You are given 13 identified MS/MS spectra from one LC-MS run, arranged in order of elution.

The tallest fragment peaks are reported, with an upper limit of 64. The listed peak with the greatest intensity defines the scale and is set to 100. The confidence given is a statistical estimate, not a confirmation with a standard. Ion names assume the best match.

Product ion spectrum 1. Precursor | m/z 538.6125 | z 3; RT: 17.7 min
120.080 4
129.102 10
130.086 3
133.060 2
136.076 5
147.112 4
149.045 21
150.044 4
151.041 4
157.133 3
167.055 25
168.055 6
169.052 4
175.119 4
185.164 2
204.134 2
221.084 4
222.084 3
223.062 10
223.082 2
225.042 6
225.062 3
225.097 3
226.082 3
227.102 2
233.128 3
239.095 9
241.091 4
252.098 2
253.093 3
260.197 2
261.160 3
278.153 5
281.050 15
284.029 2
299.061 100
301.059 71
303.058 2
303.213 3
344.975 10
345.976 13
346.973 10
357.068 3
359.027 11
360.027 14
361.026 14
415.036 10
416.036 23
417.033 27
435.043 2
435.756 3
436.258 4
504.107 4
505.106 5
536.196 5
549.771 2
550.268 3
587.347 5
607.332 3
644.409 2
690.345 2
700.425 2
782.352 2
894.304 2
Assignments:
y1-18: 129.102
y1-17: 130.086
y1: 147.112
b2-18: 225.097
b2-17: 226.082
y2: 260.197
b11^2: 549.771
y5: 587.347
y11^2: 607.332
y6: 700.425
Top hit: QNASSSTTHLAQQLK
Match probability: 90%
Mods: none
Formula: C66H112N22O25
Share of listed intensity explained: 7%
Backbone bonds with an ion: 6 of 14
Neutral mass: 1612.816 Da

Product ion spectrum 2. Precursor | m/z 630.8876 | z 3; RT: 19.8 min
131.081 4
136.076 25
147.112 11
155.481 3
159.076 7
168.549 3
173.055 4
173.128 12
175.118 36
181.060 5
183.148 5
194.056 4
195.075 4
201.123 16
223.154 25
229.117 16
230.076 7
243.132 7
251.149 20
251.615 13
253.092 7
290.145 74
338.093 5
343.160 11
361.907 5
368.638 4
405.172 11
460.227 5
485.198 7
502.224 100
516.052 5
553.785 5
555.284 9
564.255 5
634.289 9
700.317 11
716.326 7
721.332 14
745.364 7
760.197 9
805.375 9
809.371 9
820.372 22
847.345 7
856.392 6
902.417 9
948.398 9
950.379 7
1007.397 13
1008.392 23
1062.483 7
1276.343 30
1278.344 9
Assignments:
b2: 173.055
y1: 175.118
int. DN: 230.076
y4^2: 251.615
int. DH: 253.092
y2: 290.145
y3: 405.172
y4-17: 485.198
y4: 502.224
b7: 760.197
b12: 1276.343
Top hit: GDAC[+45.9877]DHDDDNDGIPDDR
Match probability: 90%
Neutral mass: 1889.641 Da

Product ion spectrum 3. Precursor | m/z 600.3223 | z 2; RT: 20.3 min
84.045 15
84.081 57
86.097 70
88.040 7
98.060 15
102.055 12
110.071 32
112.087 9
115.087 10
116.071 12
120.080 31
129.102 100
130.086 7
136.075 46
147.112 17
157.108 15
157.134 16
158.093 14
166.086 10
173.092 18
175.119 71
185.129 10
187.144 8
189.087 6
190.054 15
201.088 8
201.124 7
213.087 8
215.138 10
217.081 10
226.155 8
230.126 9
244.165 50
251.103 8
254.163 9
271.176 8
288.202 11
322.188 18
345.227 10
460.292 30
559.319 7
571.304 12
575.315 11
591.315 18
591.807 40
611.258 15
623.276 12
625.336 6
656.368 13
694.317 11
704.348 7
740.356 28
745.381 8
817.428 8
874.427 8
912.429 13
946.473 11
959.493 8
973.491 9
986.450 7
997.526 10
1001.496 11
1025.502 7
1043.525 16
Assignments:
Imm-E-18: 84.045
Imm-L/I: 86.097
Imm-D: 88.040
Imm-E: 102.055
Imm-R-17: 112.087
y1-18: 157.108
y1-17: 158.093
y1: 175.119
b2: 254.163
y2-17: 271.176
y2: 288.202
y4: 460.292
y5: 575.315
p-18^2: 591.315
p-17^2: 591.807
b5: 625.336
y6: 704.348
b6: 740.356
y7: 817.428
b8: 912.429
y8: 946.473
y9: 1043.525
Top hit: RPELEDATLR
Match probability: 99%
Mods: none
Formula: C50H86N16O18
Share of listed intensity explained: 38%
Backbone bonds with an ion: 8 of 9
Neutral mass: 1198.630 Da

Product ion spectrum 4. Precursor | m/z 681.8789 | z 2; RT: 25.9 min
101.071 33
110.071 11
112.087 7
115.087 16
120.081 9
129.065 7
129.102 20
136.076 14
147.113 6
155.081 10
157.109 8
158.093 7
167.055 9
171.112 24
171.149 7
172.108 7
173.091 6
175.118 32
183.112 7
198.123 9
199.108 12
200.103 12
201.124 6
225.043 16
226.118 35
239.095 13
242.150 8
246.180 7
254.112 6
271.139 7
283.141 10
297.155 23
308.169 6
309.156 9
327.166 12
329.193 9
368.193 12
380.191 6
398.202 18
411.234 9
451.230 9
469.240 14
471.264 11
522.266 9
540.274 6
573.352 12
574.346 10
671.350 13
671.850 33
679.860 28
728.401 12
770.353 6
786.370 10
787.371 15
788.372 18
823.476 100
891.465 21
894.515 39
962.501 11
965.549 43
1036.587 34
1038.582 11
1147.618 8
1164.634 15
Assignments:
Imm-Q: 101.071
Imm-R-17: 112.087
int. GP: 155.081
y1-18: 157.109
y1-17: 158.093
a2: 171.112
int. QA-28: 172.108
y1: 175.118
int. PQ-28: 198.123
b2: 199.108
int. QA: 200.103
int. PQ: 226.118
int. QAA: 271.139
int. PAN: 283.141
int. PQA: 297.155
b3-18: 309.156
b3: 327.166
y3: 329.193
int. PQAA: 368.193
b4-18: 380.191
b4: 398.202
y4-17: 411.234
b5-18: 451.230
b5: 469.240
b6-18: 522.266
b6: 540.274
y8: 823.476
y9: 894.515
y10: 965.549
y11: 1036.587
y12-17: 1147.618
y12: 1164.634
Top hit: TPQAAAPANLVGPR
Match probability: 99%
Mods: none
Formula: C59H99N19O18
Share of listed intensity explained: 60%
Backbone bonds with an ion: 7 of 13
Neutral mass: 1361.743 Da

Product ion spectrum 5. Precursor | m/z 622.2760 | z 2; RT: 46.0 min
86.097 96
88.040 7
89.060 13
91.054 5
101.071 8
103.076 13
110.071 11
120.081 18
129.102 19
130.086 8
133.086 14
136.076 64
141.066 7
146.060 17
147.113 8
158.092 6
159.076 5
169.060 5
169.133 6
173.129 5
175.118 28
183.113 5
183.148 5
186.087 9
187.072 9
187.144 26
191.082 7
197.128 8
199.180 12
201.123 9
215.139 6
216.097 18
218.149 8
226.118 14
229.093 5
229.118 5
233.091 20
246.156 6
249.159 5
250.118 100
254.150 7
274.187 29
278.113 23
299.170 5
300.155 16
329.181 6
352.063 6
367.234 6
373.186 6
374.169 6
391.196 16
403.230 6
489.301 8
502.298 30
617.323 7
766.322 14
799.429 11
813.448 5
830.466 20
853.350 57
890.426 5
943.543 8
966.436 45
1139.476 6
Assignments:
Imm-L/I: 86.097
Imm-D: 88.040
Imm-Y: 136.076
y1-17: 158.092
int. LS-28: 173.129
y1: 175.118
int. LS-18: 183.113
int. LS: 201.123
int. VE: 229.118
a2: 250.118
y2: 274.187
b2: 278.113
int. SC[+45.9877]D: 352.063
b3-18: 373.186
b3-17: 374.169
b3: 391.196
y3: 403.230
y4: 502.298
y5: 617.323
y6: 766.322
y7: 853.350
y8: 966.436
Top hit: NYLSC[+45.9877]DVEVR
Match probability: 90%
Neutral mass: 1242.537 Da

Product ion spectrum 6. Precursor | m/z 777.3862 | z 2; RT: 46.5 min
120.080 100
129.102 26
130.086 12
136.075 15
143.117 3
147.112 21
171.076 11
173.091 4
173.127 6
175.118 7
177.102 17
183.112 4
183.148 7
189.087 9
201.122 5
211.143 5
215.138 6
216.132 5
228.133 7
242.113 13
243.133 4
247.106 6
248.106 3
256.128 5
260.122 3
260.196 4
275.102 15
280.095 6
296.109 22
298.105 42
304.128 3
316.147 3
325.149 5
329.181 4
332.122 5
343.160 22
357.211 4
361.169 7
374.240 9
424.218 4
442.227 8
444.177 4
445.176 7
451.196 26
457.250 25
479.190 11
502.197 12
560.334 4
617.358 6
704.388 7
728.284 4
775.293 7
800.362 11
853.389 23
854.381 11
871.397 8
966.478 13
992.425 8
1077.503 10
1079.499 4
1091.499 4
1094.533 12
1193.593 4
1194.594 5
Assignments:
y1-18: 129.102
y1-17: 130.086
y1: 147.112
b2-18: 171.076
b2: 189.087
b3-18: 242.113
b3: 260.122
y2: 260.196
int. TVQ: 329.181
b4-18: 343.160
y3-17: 357.211
b4: 361.169
y3: 374.240
b5-18: 442.227
y5: 560.334
y6: 617.358
y7: 704.388
y8: 853.389
y9: 966.478
y10-17: 1077.503
y10: 1094.533
y11: 1193.593
y11 M+1: 1194.594
Top hit: STATVQIC[+45.9877]SGSVNLK
Match probability: 90%
Neutral mass: 1552.758 Da

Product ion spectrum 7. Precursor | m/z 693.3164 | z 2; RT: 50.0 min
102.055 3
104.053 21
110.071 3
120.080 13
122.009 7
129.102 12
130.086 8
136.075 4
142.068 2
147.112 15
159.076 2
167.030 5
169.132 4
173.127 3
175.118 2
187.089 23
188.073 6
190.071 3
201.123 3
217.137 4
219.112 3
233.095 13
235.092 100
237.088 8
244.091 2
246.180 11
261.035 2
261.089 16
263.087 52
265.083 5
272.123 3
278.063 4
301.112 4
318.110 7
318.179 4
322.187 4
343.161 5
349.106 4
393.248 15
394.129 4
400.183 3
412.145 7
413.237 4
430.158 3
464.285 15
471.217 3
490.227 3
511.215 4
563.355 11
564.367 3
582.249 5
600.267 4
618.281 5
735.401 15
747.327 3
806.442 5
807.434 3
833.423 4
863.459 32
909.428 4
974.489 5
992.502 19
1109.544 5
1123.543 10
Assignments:
Imm-E: 102.055
Imm-M: 104.053
Imm-F: 120.080
a1: 122.009
y1-18: 129.102
y1-17: 130.086
y1: 147.112
int. AF: 219.112
int. ME-28: 233.095
a2: 235.092
int. AGD: 244.091
y2: 246.180
int. ME: 261.089
b2: 263.087
int. GDV: 272.123
int. GAGD: 301.112
int. MEG: 318.110
int. VAF: 318.179
int. AGDV: 343.161
y3: 393.248
b3: 394.129
y4: 464.285
y5: 563.355
y7: 735.401
y8: 806.442
y9: 863.459
y10-18: 974.489
y10: 992.502
y11: 1123.543
Top hit: C[+45.9877]LMEGAGDVAFVK
Match probability: 90%
Neutral mass: 1384.618 Da

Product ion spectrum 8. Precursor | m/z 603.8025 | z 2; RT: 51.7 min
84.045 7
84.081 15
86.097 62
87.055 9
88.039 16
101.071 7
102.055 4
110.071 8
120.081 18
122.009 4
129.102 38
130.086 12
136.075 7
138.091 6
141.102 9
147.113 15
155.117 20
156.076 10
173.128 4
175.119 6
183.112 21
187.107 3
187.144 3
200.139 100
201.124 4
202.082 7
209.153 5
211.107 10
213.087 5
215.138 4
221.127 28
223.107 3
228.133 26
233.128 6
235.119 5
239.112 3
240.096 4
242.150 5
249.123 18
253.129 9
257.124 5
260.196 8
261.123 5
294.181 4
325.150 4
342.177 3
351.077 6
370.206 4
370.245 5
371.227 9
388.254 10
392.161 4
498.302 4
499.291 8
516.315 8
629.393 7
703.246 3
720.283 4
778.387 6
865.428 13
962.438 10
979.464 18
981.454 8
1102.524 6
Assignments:
Imm-Q-17: 84.045
Imm-K-17: 84.081
Imm-L/I: 86.097
a1: 87.055
Imm-Q: 101.071
y1-18: 129.102
y1-17: 130.086
y1: 147.113
a2: 200.139
int. NS: 202.082
b2-17: 211.107
b2: 228.133
int. LQ: 242.150
int. QQ: 257.124
y2: 260.196
b3-17: 325.150
b3: 342.177
int. NSC[+45.9877]: 351.077
int. LQQ: 370.206
y3-18: 370.245
y3-17: 371.227
y3: 388.254
y4-18: 498.302
y4-17: 499.291
y4: 516.315
y5: 629.393
y6: 778.387
y7: 865.428
y8-17: 962.438
y8: 979.464
Top hit: NLNSC[+45.9877]LQQLK
Match probability: 90%
Neutral mass: 1205.590 Da

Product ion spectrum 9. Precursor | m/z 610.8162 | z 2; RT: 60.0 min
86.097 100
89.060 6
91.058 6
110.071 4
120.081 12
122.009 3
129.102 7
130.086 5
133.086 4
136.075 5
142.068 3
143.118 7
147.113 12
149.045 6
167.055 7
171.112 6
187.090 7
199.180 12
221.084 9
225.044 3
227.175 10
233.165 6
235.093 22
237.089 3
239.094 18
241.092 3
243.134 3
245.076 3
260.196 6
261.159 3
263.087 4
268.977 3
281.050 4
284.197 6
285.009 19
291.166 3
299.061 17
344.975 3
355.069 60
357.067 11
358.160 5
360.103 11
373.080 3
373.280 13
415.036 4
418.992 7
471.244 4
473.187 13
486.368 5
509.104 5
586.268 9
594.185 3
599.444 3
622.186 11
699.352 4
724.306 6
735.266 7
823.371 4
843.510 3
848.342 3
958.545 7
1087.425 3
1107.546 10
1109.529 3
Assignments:
Imm-L/I: 86.097
y1-18: 129.102
y1-17: 130.086
y1: 147.113
a2: 235.093
b2-18: 245.076
y2: 260.196
b2: 263.087
int. DEL: 358.160
b3-18: 360.103
y3: 373.280
int. DELI: 471.244
int. DDEL: 473.187
y4: 486.368
a5: 594.185
y5: 599.444
b5: 622.186
b6: 735.266
y7: 843.510
b7: 848.342
y8: 958.545
y9: 1107.546
Top hit: IC[+45.9877]DDELILIK
Match probability: 90%
Neutral mass: 1219.618 Da

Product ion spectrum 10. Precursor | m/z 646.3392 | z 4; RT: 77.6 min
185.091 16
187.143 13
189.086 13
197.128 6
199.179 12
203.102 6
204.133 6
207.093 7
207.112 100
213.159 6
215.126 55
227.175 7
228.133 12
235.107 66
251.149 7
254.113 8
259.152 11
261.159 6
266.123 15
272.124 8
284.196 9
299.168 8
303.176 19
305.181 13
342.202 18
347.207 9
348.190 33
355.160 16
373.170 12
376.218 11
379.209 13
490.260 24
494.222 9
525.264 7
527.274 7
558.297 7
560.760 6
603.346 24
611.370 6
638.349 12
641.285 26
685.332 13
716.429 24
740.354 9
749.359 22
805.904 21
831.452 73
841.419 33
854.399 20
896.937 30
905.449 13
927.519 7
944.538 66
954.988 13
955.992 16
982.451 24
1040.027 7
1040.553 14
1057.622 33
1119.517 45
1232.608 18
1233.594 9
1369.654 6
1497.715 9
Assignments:
b2: 189.086
int. GAH: 266.123
b3-18: 272.124
int. IGL: 284.196
int. VQA: 299.168
b4-18: 373.170
int. LHQ: 379.209
y4: 494.222
y5: 641.285
y11^2: 685.332
y6: 740.354
y13^2: 749.359
y14^2: 805.904
y15^2: 841.419
y7: 854.399
y16-17^2: 896.937
y16^2: 905.449
y17^2: 954.988
y8: 982.451
y19^2: 1040.027
y9: 1119.517
y10: 1232.608
y11: 1369.654
y13: 1497.715
Top hit: STTTIGLVQALGAHLHQNVFAC[+45.9877]VR
Match probability: 90%
Neutral mass: 2581.328 Da
Likely also present: SFLLDLLNATGK [z=2] - y2 204.133, b2 235.107, y3 305.181, b3 348.190, y4 376.218, y5 490.260, y6 603.346, y7 716.429, y8 831.452, y9 944.538, y10 1057.622

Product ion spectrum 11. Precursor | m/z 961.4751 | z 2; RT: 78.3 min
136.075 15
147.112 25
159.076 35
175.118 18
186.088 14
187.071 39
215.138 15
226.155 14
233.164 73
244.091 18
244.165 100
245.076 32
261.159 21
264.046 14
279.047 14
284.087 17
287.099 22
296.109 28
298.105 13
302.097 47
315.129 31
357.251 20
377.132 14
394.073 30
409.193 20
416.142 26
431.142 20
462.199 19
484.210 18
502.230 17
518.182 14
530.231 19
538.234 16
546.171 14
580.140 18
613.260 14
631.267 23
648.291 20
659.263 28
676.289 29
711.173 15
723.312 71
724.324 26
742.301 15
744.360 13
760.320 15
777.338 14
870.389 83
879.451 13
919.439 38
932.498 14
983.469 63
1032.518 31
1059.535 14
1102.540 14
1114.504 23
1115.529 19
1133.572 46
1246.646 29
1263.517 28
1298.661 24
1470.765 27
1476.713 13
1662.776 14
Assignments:
y1: 147.112
y2-18: 226.155
a2: 233.164
y2: 244.165
b2: 261.159
int. DGN: 287.099
y3: 357.251
int. C[+45.9877]NL: 377.132
int. DGNE: 416.142
b6-17: 659.263
b6: 676.289
y8: 919.439
y9: 1032.518
y10: 1133.572
y11: 1246.646
Top hit: FLDGNELTLADC[+45.9877]NLLPK
Match probability: 90%
Neutral mass: 1920.936 Da

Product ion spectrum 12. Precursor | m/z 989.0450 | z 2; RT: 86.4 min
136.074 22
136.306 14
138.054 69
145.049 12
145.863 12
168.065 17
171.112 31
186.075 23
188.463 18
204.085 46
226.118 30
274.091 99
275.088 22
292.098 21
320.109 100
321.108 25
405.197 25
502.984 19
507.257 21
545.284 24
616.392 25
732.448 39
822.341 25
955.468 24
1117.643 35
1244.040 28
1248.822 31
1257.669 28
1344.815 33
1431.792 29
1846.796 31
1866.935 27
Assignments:
b2: 171.112
b3: 320.109
y11: 1117.643
y15: 1431.792
Top hit: IGC[+45.9877]LLSGGLDSSLVAATLLK
Match probability: 90%
Neutral mass: 1976.075 Da

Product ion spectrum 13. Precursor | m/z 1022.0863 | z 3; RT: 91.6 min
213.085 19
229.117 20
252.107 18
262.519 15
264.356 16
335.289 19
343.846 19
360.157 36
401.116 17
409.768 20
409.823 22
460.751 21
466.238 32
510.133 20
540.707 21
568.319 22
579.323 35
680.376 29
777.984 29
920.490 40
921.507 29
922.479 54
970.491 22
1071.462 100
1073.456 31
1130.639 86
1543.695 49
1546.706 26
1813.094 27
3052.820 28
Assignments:
b2: 229.117
y4: 466.238
y5: 579.323
y6: 680.376
y8: 922.479
y9: 1071.462
y13: 1543.695
Top hit: DIDEC[+45.9877]ESGIHNC[+45.9877]LPDFIC[+45.9877]QNTLGSFR
Match probability: 90%
Neutral mass: 3063.237 Da

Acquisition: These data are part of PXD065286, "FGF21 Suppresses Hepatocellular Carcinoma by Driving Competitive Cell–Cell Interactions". Taxon: Canis lupus familiaris. Conditions of this sample: strain: MDCK; material: cells; genotype: FLAG-tagged ASK1 stable expression with tetracycline-inducible Scrib shRNA; extract: biotin switch, anti-FLAG immunoprecipitation of ASK1, trypsin digest. The proteins were cleaved with trypsin. Acquired on Q Exactive.